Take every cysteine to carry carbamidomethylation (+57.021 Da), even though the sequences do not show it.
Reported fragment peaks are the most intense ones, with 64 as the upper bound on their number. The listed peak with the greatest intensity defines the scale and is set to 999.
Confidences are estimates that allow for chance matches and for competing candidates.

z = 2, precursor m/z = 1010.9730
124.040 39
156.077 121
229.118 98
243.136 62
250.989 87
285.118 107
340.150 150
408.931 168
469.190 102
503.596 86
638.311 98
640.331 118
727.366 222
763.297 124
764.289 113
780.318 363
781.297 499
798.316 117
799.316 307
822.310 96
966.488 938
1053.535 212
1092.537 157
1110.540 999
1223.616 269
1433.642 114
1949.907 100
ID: (-17.03)-QEVENNTLGSPAASELLEH (almost certain)
PTMs: cyclisation to pyroglutamate on the N-terminus
Calculated monoisotopic mass: 2019.9385 Da
Error: -3.5 ppm
Explained intensity: 77%
Bond coverage: 10 of 18
From protein: Lariat debranching enzyme (DBR1, Q9UK59)
Protein positions: 198-216
Species: Homo sapiens
Marked peaks:
* 156.077 = y(1)
* 285.118 = y(2)
* 640.331 = y(5)
* 727.366 = y(6)
* 966.488 = y(9)
* 1053.535 = y(10)
* 1110.540 = y(11)
* 1223.616 = y(12)
* 340.150 = b(3)
* 469.190 = b(4)
* 798.316 = b(7)
* 1092.537 = y(11)-18
* 780.318 = b(7)-18
* 781.297 = b(7)-17
* 229.118 = int(EV)
* 243.136 = int(EL)

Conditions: Sample species: Homo sapiens. Spectra were acquired by HCD fragmentation.